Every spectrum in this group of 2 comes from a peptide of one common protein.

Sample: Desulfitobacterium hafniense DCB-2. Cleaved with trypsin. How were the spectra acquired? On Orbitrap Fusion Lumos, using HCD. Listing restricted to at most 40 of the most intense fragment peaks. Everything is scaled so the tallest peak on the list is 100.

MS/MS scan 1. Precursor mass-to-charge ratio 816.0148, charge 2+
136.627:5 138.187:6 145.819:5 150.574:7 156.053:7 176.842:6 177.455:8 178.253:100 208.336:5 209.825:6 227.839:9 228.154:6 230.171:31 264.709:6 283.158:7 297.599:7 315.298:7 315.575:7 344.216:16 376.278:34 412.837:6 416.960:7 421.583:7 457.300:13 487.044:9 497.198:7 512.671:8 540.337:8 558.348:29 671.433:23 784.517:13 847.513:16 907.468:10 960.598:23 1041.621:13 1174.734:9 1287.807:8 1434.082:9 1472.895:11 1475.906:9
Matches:
  [+229.1629]-NLTIIQETLK[+229.1629], probability 0.99
Peak labels: 230.17 [whole tag]; 344.22 [b1]; 376.28 [y1]; 457.30 [b2]; 540.34 [b3-H2O]; 558.35 [b3]; 671.43 [b4]; 784.52 [b5]; 847.51 [y5]; 960.60 [y6]; 1041.62 [b7]; 1174.73 [y8]; 1287.81 [y9]

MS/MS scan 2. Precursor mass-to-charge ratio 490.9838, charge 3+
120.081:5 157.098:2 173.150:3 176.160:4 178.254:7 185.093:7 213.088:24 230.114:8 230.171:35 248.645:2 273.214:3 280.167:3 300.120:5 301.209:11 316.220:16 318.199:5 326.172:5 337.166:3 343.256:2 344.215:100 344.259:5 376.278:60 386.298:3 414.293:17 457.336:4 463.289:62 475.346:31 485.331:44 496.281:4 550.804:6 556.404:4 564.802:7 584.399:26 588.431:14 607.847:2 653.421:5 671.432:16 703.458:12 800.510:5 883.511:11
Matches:
  [+229.1629]-ALAVSPDLVK[+229.1629], probability 0.99
Peak labels: 157.10 [internal SP-CO]; 185.09 [internal SP]; 213.09 [internal PD]; 230.17 [whole tag]; 273.21 [a1]; 300.12 [internal SPD]; 301.21 [b1]; 326.17 [internal PDL]; 376.28 [y1]; 386.30 [a2]; 414.29 [b2]; 457.34 [a3]; 475.35 [y2]; 485.33 [b3]; 556.40 [a4]; 584.40 [b4]; 588.43 [y3]; 653.42 [b5-H2O]; 671.43 [b5]; 703.46 [y4]; 800.51 [y5]; 883.51 [b7]

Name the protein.
DNA polymerase III subunit alpha (Dhaf_2410, B8FTK4).

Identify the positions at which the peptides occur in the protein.
ALAVSPDLVK (469-478), NLTIIQETLK (556-565).

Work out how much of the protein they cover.
Residues covered: 20; residues in the protein: 1190; coverage: 2%.